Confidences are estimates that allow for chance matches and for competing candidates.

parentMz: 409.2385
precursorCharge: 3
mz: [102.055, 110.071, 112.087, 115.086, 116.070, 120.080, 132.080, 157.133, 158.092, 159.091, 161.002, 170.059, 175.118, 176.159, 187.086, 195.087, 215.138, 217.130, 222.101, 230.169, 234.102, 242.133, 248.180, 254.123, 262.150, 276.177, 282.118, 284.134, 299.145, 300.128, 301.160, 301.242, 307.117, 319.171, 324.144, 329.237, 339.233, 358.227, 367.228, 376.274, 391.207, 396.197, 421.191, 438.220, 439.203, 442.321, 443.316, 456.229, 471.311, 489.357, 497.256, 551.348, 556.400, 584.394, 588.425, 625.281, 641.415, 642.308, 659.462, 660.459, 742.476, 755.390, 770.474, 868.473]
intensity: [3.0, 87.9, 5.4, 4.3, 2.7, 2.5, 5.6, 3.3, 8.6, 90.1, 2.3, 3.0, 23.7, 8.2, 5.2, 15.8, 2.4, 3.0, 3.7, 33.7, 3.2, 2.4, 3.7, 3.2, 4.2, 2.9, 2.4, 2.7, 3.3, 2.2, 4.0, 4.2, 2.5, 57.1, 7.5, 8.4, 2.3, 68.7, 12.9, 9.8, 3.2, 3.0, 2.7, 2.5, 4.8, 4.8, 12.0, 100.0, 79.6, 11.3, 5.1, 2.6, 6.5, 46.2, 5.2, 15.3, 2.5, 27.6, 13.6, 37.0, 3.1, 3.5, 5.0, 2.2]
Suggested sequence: [TMT6plex]-QLLWHGSR
P(correct): 0.99
Chemical formula: C53[13C]4H89N16[15N]O13
Theoretical neutral mass: 1224.6930 Da
Precursor mass error: +0.5 ppm
Matched intensity: 78%
Bonds covered: 7 of 7
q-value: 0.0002
Protein match: Poly [ADP-ribose] polymerase (NEMVEDRAFT_v1g88355, A7RNW1)
Protein's organism: Nematostella vectensis
Measured neutral mass: 1224.694 Da
Fragment matches: 110.071 -> Imm-H; 112.087 -> Imm-R-NH3; 158.092 -> y1-NH3; 159.091 -> Imm-W; 175.118 -> y1; 195.087 -> int. HG; 230.169 -> cleaved tag; 262.150 -> y2; 282.118 -> int. HGS; 301.160 -> y3-H2O; 319.171 -> y3; 324.144 -> int. WH; 358.227 -> b1; 438.220 -> y4-H2O; 439.203 -> y4-NH3; 443.316 -> a2; 456.229 -> y4; 471.311 -> b2; 556.400 -> a3; 584.394 -> b3; 625.281 -> y5-NH3; 642.308 -> y5; 742.476 -> a4; 755.390 -> y6; 770.474 -> b4; 868.473 -> y7

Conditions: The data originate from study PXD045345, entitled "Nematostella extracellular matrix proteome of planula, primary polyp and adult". Organism(s): Nematostella vectensis. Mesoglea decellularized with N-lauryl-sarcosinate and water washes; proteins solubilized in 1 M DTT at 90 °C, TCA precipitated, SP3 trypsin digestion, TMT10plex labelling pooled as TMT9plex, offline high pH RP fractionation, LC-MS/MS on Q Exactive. Recorded for this sample: material: decellularized mesoglea (extracellular matrix). Protease used: trypsin. The experiment used Q Exactive as its mass spectrometer.